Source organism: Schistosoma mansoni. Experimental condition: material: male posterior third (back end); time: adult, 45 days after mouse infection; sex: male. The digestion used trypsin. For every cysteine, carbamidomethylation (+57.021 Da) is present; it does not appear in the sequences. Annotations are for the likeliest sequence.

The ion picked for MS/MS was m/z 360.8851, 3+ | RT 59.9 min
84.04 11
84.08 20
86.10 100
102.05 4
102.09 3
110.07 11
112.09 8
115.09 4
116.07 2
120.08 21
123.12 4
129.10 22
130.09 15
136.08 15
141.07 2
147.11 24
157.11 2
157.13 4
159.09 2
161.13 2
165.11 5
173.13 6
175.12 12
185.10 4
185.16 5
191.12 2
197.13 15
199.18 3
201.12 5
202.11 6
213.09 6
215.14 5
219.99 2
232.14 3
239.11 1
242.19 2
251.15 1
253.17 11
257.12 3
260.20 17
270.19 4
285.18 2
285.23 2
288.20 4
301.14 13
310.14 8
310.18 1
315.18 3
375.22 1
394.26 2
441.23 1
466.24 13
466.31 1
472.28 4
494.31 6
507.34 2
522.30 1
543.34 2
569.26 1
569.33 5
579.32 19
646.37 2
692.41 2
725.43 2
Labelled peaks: y1 147.11; y2 260.20; y3 375.22; y4 472.28; y5 569.33; y6 725.43; y1-H2O 129.10; y1-NH3 130.09; y2-H2O 242.19; b4-H2O 494.31; a1 102.05; a2 215.14; internal PPD 310.14; internal RPPD 466.24; immonium E-H2O 84.04; immonium K-NH3 84.08; immonium L/I 86.10; immonium R-NH3 112.09
Peptide: ELLRPPDIK
Est. probability: 99%
Modifications: none
Chemical formula: C49H85N13O14
Error: -0.4 ppm
Share of listed intensity explained: 54%
Backbone bonds with an ion: 6 of 8
Protein: Adducin related protein (G4V7X9)
Location: 28-36
Organism: Schistosoma mansoni
Measured neutral mass: 1079.633 Da